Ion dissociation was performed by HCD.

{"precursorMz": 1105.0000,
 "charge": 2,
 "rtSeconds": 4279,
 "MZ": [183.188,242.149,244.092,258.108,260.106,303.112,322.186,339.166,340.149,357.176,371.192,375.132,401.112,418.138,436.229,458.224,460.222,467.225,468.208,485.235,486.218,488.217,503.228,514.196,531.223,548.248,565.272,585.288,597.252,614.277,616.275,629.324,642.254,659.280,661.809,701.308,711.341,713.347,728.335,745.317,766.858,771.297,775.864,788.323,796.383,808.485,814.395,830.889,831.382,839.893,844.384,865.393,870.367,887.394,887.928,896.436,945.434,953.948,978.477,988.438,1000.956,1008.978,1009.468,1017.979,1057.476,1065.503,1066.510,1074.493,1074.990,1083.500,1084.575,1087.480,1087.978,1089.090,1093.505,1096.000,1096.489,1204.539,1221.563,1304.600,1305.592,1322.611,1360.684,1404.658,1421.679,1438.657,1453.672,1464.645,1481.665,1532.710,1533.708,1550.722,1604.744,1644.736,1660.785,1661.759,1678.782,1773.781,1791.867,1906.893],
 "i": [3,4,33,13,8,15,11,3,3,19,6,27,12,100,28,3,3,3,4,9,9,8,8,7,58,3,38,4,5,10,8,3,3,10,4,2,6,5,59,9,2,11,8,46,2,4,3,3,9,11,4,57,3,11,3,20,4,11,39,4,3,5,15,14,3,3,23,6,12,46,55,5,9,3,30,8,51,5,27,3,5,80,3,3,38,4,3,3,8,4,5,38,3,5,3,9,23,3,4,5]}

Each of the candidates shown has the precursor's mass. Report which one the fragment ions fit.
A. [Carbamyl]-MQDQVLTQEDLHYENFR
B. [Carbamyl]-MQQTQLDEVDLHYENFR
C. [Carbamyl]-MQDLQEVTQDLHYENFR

Option: C; peptide: [Carbamyl]-MQDLQEVTQDLHYENFR.

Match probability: 0.99
Explained peaks: internal LQ (242.15); internal QD (244.09); internal QE (258.11); b2 (303.11); y2 (322.19); internal QDL (357.18); internal LQE (371.19); b3-NH3 (401.11); b3 (418.14); y3 (436.23); internal QEVT (458.22); internal QDLQ (485.24); internal DLQE (486.22); a4 (503.23); b4-NH3 (514.20); b4 (531.22); y4-NH3 (548.25); y4 (565.27); b5-NH3 (642.25); b5 (659.28); y10(2+) (661.81); y11(2+) (711.34); y5 (728.34); y12-H2O(2+) (766.86); b6-NH3 (771.30); y12(2+) (775.86); b6 (788.32); y13-H2O(2+) (830.89); y13-NH3(2+) (831.38); y13(2+) (839.89); y6 (865.39); b7-NH3 (870.37); b7 (887.39); y14-NH3(2+) (887.93); y14(2+) (896.44); y15-NH3(2+) (945.43); y15(2+) (953.95); y7 (978.48); b8 (988.44); y16-H2O(2+) (1008.98); y16-NH3(2+) (1009.47); y16(2+) (1017.98); y8 (1093.51); precursor-H2O(2+) (1096.00); precursor-NH3(2+) (1096.49); y9-NH3 (1204.54); y9 (1221.56); y10-H2O (1304.60); y10-NH3 (1305.59); y10 (1322.61); y11-NH3 (1404.66); y11 (1421.68); a12 (1453.67); b12-NH3 (1464.65); b12 (1481.67); y12-H2O (1532.71); y12-H2O iso1 (1533.71); y12 (1550.72); b13 (1644.74); y13-NH3 (1661.76); y13 (1678.78); b14 (1773.78); y14 (1791.87); y15 (1906.89)